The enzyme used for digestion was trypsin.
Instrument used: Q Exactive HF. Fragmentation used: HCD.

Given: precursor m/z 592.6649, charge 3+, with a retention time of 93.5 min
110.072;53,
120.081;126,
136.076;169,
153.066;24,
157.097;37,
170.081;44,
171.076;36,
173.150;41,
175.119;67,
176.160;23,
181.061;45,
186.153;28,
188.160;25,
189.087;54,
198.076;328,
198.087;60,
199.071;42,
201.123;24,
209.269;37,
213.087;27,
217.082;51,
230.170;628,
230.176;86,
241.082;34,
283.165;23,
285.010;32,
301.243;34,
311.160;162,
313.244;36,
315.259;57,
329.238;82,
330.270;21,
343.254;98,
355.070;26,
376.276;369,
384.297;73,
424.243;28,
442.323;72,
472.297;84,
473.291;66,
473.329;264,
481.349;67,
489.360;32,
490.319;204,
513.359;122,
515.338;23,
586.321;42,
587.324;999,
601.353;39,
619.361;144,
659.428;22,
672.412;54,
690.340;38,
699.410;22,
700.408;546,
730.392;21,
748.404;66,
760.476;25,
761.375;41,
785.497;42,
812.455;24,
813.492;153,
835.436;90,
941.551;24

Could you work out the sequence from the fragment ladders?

Neutral precursor mass: 1774.973 Da, from m/z 592.6649 at charge 3+.

Start at 19.018 (water plus a proton) and follow the y series from the C-terminus:
y1 376.276: +357.258 = K(+229.16)
y2 490.319: +114.043 = N
y3 619.361: +129.042 = E
y4 748.404: +129.043 = E
y5 835.436: +87.032 = S
Spacing between the final y ion and MH+: 940.54 = an open gap

Reading from the N-terminal end, the b series starts at a proton (1.007):
b1 343.254: +342.247 = L/I with the terminal +229.16
b2 472.297: +129.043 = E
b3 587.324: +115.027 = D
b4 700.408: +113.084 = L/I
b5 813.492: +113.084 = L/I
b6 941.551: +128.059 = Q

Assigned peptide [TMT6plex]-IEDLLQSEENK[TMT6plex], theoretical mass 1774.972 Da. The masses do not tell L from I, so that choice is not read from the ladders.

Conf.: 0.99
Peak annotations:
- int SE-28, 189.087
- int SE-18, 199.071
- int SE, 217.082
- intact tag, 230.170
- a(1), 315.259
- b(1), 343.254
- y(1), 376.276
- b(2), 472.297
- y(2)-17, 473.291
- y(2), 490.319
- b(3), 587.324
- y(3)-18, 601.353
- y(3), 619.361
- a(4), 672.412
- b(4), 700.408
- y(4)-18, 730.392
- y(4), 748.404
- a(5), 785.497
- b(5), 813.492
- y(5), 835.436
- b(6), 941.551